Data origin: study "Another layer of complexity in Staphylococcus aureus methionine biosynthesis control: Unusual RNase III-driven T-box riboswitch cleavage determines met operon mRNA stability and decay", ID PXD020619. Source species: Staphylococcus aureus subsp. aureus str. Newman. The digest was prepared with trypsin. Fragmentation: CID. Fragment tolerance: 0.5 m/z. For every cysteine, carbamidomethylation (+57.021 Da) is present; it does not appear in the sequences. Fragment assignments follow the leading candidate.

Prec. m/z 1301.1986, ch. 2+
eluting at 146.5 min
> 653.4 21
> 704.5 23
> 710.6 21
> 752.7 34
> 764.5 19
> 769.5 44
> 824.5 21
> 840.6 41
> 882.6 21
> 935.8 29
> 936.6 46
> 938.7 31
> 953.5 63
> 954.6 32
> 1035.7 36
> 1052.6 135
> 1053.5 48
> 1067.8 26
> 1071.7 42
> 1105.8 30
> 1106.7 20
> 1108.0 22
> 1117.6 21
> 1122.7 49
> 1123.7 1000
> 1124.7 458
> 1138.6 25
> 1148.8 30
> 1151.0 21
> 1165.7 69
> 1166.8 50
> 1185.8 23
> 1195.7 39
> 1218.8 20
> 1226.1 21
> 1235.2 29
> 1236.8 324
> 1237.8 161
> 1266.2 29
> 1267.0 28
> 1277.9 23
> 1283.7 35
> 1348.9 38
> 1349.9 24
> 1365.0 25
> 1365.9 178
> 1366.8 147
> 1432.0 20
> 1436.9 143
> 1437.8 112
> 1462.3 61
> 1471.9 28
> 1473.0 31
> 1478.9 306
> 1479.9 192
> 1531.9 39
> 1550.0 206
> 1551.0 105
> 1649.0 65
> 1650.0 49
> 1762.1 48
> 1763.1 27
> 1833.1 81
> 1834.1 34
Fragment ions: 653.4 is b7-NH3+, 769.5 is b8+, 840.6 is b9+, 936.6 is b10-NH3+, 953.5 is b10+, 954.6 is b10+ isotope, 1035.7 is b11-NH3+, 1052.6 is b11+, 1053.5 is b11+ isotope, 1123.7 is y10+, 1124.7 is y10+ isotope, 1148.8 is b12-NH3+, 1165.7 is b12+, 1166.8 is b12+ isotope, 1218.8 is y11-H2O+, 1236.8 is y11+, 1237.8 is y11+ isotope, 1348.9 is b14-NH3+, 1349.9 is b14-NH3+ isotope, 1365.9 is b14+, 1366.8 is b14+ isotope, 1436.9 is y13+, 1437.8 is y13+ isotope, 1478.9 is b15+, 1479.9 is b15+ isotope, 1531.9 is y14-H2O+, 1550.0 is y14+, 1551.0 is y14+ isotope, 1649.0 is y15+, 1650.0 is y15+ isotope, 1762.1 is y16+, 1763.1 is y16+ isotope, 1833.1 is y17+, 1834.1 is y17+ isotope
Peptide candidates:
1. NVEQAGAVALVLEAIPNDLAEEISK[Label:13C(6)15N(2)]: 0.90
Mods: a heavy SILAC label on K25; Formula: C107[13C]6H189N27[15N]2O40; Calculated mass: 2600.3789 Da; Bonds covered: 7 of 24; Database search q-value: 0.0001; Precursor neutral mass: 2600.383 Da